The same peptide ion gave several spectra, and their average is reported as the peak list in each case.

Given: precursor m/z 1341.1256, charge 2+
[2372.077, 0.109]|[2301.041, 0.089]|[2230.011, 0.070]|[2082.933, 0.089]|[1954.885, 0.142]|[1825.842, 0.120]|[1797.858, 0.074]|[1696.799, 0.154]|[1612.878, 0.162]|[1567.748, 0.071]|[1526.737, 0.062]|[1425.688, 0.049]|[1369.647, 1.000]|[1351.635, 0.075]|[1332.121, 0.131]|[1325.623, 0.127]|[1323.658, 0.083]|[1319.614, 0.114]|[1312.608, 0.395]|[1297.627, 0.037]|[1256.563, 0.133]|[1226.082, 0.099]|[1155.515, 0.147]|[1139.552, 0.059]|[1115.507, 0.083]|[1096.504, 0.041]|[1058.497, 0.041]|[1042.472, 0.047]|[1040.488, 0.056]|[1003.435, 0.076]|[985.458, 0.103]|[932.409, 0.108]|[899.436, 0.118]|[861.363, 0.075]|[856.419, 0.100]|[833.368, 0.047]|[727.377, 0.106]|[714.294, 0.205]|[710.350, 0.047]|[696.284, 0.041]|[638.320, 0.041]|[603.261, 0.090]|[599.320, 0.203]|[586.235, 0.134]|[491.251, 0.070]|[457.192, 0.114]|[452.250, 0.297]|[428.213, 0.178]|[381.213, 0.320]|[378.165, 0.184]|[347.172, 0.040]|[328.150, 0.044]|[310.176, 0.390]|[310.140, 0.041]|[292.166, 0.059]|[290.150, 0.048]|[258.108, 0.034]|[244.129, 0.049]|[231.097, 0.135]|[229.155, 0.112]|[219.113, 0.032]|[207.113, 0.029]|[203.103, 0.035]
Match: TEFLFMDRDTLPTEEEQFAAYK (firm)
Modifications: none | Theoretical neutral mass: 2680.2367 Da | Order taken from the database: T1-E2, M6-D7, P12-T13, Y21-K22
Marked peaks: 203.103 a2 | 219.113 FA internal | 231.097 b2 | 258.108 EQ internal | 290.150 FAA internal | 292.166 y2-H2O | 310.140 PTE-H2O internal | 310.176 y2 | 328.150 PTE internal | 347.172 QFA internal | 378.165 b3 | 381.213 y3 | 452.250 y4 | 457.192 PTEE internal | 491.251 b4 | 586.235 PTEEE internal | 599.320 y5 | 638.320 b5 | 710.350 y6-NH3 | 714.294 PTEEEQ internal | 727.377 y6 | 856.419 y7 | 899.436 y15(2+) | 985.458 y8 | 1040.488 b8 | 1096.504 y9-H2O | 1115.507 b18(2+) | 1155.515 b9 | 1226.082 y20(2+) | 1256.563 b10 | 1312.608 y11 | 1332.121 parent-H2O(2+) | 1351.635 b11-H2O | 1369.647 b11 | 1425.688 y12 | 1526.737 y13 | 1567.748 b13 | 1696.799 b14 | 1797.858 y15 | 1825.842 b15 | 1954.885 b16 | 2082.933 b17 | 2230.011 b18 | 2301.041 b19 | 2372.077 b20

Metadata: Sample origin: Escherichia coli. Dissociation method: HCD.